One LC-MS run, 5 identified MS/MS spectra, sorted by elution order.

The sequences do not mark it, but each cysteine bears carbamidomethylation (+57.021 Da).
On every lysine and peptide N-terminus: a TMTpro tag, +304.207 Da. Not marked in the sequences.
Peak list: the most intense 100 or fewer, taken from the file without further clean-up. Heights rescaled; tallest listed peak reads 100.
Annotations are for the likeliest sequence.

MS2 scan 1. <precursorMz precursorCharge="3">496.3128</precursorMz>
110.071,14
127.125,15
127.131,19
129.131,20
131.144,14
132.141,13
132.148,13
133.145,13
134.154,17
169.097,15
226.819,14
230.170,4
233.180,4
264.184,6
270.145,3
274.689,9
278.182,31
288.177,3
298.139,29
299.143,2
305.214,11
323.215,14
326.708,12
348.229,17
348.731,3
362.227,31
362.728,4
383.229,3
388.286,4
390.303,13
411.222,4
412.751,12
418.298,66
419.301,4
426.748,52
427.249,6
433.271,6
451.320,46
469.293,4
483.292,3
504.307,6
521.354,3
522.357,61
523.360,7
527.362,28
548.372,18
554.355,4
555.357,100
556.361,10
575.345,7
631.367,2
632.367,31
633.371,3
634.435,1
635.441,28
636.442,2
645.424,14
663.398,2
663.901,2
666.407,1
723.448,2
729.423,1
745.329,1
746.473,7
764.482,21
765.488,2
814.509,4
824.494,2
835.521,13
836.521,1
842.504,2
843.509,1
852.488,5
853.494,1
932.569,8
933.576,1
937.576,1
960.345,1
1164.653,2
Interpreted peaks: y1 = 451.320, y2 = 522.357, y3 = 635.441, y4 = 764.482, y5 = 835.521, y6 = 932.569, b1 = 418.298, b2 = 555.357, b2++ = 278.182, b3++ = 326.708, b4 = 723.448, b4++ = 362.227, b5 = 852.488, b5++ = 426.748, b6++ = 483.292, y4-H2O = 746.473, a1 = 390.303, a2 = 527.362, a5 = 824.494, int PA = 169.097, int PAE = 298.139, int PAEI = 411.222, immonium H = 110.071, whole tag = 305.214, tag reporter = 127.125, tag reporter = 127.131, tag reporter = 129.131, tag reporter = 131.144, tag reporter = 132.141, tag reporter = 132.148, tag reporter = 133.145, tag reporter = 134.154, int PAE M+1 = 299.143, b4++ M+1 = 362.728, b1 M+1 = 419.301, b5++ M+1 = 427.249, y2 M+1 = 523.360, b2 M+1 = 556.361, y3 M+1 = 636.442, y4 M+1 = 765.488, y5 M+1 = 836.521, b5 M+1 = 853.494, y6 M+1 = 933.576
Possible sequences:
1. LHPAEIAK, probability 99%
Mass error: +0.1 ppm | Share of listed intensity explained: 78% | Bond coverage: 7 of 7 | Observed mass: 1485.917 Da
Further peaks fit a co-eluting peptide: QAAGPLPPK [z=3] - b2 = 504.307, y2 = 548.372, b3 = 575.345, b4 = 632.367, y3 = 645.424, b5 = 729.423, b6 = 842.504

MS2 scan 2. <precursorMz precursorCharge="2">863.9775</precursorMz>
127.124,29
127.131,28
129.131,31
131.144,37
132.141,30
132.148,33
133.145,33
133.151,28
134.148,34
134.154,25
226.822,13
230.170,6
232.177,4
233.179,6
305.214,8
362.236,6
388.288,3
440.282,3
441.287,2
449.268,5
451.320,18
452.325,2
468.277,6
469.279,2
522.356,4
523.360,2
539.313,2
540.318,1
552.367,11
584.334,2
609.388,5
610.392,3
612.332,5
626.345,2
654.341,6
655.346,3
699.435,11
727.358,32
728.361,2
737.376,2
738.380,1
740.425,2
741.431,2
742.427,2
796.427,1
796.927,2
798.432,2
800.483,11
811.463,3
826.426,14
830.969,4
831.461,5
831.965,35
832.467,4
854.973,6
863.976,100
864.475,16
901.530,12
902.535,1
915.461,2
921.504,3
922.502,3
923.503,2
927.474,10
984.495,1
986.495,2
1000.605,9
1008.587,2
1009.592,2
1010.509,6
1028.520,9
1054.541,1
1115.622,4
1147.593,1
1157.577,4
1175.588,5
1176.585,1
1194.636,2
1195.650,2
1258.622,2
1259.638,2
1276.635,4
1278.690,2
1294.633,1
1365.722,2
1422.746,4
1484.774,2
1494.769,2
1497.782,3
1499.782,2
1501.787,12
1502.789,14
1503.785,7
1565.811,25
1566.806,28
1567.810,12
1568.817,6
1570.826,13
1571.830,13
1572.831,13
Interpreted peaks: y1 = 451.320, y2 = 552.367, y3 = 699.435, y4 = 800.483, y5 = 901.530, y6 = 1000.605, y7 = 1115.622, y8 = 1278.690, y9 = 1365.722, b1 = 362.236, b2 = 449.268, b3 = 612.332, b4 = 727.358, b5 = 826.426, b6 = 927.474, b7 = 1028.520, b8 = 1175.588, b9 = 1276.635, b7-H2O = 1010.509, b8-H2O = 1157.577, b9-H2O = 1258.622, a3 = 584.334, a5 = 798.432, a8 = 1147.593, precursor-H2O++ = 854.973, precursor++ = 863.976, whole tag = 305.214, tag reporter = 127.124, tag reporter = 127.131, tag reporter = 129.131, tag reporter = 131.144, tag reporter = 132.141, tag reporter = 132.148, tag reporter = 133.145, tag reporter = 133.151, tag reporter = 134.148, tag reporter = 134.154, y1 M+1 = 452.325, b4 M+1 = 728.361, precursor++ M+1 = 864.475, y5 M+1 = 902.535, b8 M+1 = 1176.585
Possible sequences:
1. GSYDVTTFTK, probability 99%
Mass error: -1.7 ppm | Share of listed intensity explained: 67% | Bond coverage: 9 of 9 | Observed mass: 1725.940 Da
Further peaks fit a co-eluting peptide: YADM[Oxidation]LAMSAK [z=2] - y2 = 522.356, b2 = 539.313, y3 = 609.388, b3 = 654.341, y4 = 740.425, y5 = 811.463

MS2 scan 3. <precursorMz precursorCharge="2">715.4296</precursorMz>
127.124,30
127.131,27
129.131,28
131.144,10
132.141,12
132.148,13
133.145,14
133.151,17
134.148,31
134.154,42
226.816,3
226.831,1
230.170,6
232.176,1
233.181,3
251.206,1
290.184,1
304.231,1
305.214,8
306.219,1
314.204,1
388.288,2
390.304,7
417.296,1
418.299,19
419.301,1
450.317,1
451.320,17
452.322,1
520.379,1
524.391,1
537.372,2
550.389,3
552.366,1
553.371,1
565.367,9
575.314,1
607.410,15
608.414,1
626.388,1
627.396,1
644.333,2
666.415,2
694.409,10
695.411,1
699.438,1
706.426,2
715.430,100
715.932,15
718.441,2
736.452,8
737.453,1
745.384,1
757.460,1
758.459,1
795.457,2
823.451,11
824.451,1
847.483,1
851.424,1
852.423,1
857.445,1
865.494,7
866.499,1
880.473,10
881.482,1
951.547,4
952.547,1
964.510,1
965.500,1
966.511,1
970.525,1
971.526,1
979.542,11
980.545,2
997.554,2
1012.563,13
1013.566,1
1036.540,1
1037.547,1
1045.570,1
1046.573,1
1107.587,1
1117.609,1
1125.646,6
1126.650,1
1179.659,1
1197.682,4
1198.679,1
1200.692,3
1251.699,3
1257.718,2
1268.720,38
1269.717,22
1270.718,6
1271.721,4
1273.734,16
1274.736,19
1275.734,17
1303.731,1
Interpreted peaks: y1 = 451.320, y2 = 550.389, y3 = 607.410, y4 = 736.452, y5 = 865.494, y6 = 1012.563, b1 = 418.299, b2 = 565.367, b3 = 694.409, b4 = 823.451, b5 = 880.473, b6 = 979.542, y4-H2O = 718.441, y5-H2O = 847.483, a1 = 390.304, a2 = 537.372, a3 = 666.415, a4 = 795.457, a6 = 951.547, precursor-H2O++ = 706.426, precursor++ = 715.430, whole tag = 305.214, tag reporter = 127.124, tag reporter = 127.131, tag reporter = 129.131, tag reporter = 131.144, tag reporter = 132.141, tag reporter = 132.148, tag reporter = 133.145, tag reporter = 133.151, tag reporter = 134.148, tag reporter = 134.154, whole tag M+1 = 306.219, b1 M+1 = 419.301, y1 M+1 = 452.322, y3 M+1 = 608.414, b3 M+1 = 695.411, precursor++ M+1 = 715.932, y4 M+1 = 737.453, b4 M+1 = 824.451, y5 M+1 = 866.499, b5 M+1 = 881.482, a6 M+1 = 952.547, b6 M+1 = 980.545, y6 M+1 = 1013.566
Possible sequences:
1. LFEEGVK, probability 99%
Mass error: -1.9 ppm | Share of listed intensity explained: 73% | Bond coverage: 6 of 6 | Observed mass: 1428.845 Da

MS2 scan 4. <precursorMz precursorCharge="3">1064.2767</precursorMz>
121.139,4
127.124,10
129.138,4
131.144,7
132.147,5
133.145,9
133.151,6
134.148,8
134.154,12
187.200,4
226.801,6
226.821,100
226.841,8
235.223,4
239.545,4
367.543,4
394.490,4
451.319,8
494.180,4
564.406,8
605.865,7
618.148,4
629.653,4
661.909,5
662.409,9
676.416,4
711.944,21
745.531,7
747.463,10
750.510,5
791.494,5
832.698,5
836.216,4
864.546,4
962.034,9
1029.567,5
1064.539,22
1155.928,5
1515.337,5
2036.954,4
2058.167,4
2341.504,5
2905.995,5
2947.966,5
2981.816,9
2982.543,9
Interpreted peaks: y1 = 451.319, y2 = 564.406, y4 = 750.510, y5 = 864.546, b6++ = 605.865, b7++ = 662.409, b8++ = 711.944, b9++ = 747.463, b13++ = 962.034, tag reporter = 127.124, tag reporter = 129.138, tag reporter = 131.144, tag reporter = 132.147, tag reporter = 133.145, tag reporter = 133.151, tag reporter = 134.148, tag reporter = 134.154
Possible sequences:
1. SKDASLLVAAQDDYLQNSVLK, probability 90%
Mass error: +0.5 ppm | Share of listed intensity explained: 36% | Bond coverage: 9 of 20 | Observed mass: 3189.808 Da

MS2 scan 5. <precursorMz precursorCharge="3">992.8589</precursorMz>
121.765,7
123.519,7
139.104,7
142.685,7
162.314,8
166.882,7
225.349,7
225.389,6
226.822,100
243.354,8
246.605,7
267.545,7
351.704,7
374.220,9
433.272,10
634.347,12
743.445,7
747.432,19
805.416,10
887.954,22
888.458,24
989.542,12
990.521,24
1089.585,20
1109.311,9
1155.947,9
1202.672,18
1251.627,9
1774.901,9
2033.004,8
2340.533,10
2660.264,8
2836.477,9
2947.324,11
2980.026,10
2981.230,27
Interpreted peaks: y7 = 805.416, y9 = 989.542, y11 = 1251.627, y16 = 1774.901, y16++ = 887.954, b1 = 433.272, b3 = 634.347, b4 = 747.432, b6 = 990.521, b7 = 1089.585, b8 = 1202.672, y16++ M+1 = 888.458
Possible sequences:
1. QSNLENVLPPITDFDAIFIPDSAR, probability 90%
Mass error: -0.5 ppm | Share of listed intensity explained: 38% | Bond coverage: 9 of 23 | Observed mass: 2975.555 Da

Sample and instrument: The sample analysed here came from Bdellovibrio bacteriovorus HD100. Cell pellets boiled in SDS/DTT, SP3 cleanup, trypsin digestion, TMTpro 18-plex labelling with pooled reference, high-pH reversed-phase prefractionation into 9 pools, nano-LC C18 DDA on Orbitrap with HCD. Conditions of this sample: strain: HD100 and K-12 MG1655; material: cell pellet; genotype: wild type; medium: Ca/HEPES buffer. Digestion protease: trypsin. Run on Orbitrap Fusion Lumos.